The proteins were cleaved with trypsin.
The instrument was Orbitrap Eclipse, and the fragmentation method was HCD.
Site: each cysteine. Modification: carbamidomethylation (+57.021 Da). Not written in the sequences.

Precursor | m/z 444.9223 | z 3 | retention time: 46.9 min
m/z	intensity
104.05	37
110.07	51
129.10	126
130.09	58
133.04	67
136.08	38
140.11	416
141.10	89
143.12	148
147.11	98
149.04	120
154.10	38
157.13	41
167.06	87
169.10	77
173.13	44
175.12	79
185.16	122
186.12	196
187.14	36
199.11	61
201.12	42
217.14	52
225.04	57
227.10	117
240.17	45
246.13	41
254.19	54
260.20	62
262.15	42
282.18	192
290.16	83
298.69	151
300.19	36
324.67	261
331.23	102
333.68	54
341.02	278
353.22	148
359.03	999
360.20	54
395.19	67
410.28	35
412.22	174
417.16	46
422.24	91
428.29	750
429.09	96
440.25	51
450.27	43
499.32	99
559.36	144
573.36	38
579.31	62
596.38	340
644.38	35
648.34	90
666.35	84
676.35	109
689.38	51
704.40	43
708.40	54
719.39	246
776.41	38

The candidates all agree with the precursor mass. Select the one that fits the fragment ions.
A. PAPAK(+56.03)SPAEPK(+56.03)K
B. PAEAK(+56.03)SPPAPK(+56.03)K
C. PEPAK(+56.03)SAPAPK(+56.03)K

(C)
Matched b and y ions per candidate: 4 for A, 7 for B and 12 for C.

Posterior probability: 0.90
Peaks accounted for: 147.11 y1 +K; 331.23 y2 +K(+56.03); 428.29 y3 +P; 499.32 y4 +A; 596.38 y5 +P; 298.69 y5^2; 227.10 b2 +PE; 395.19 b4 +PA; 579.31 b5 +K(+56.03); 290.16 b5^2; 666.35 b6 +S; 333.68 b6^2; 129.10 y1-H2O; 130.09 y1-NH3; 410.28 y3-H2O; 648.34 b6-H2O; 324.67 b6-H2O^2; 199.11 a2; 353.22 int. PAK(+56.03); 440.25 int. PAK(+56.03)S; 450.27 int. PAPK(+56.03)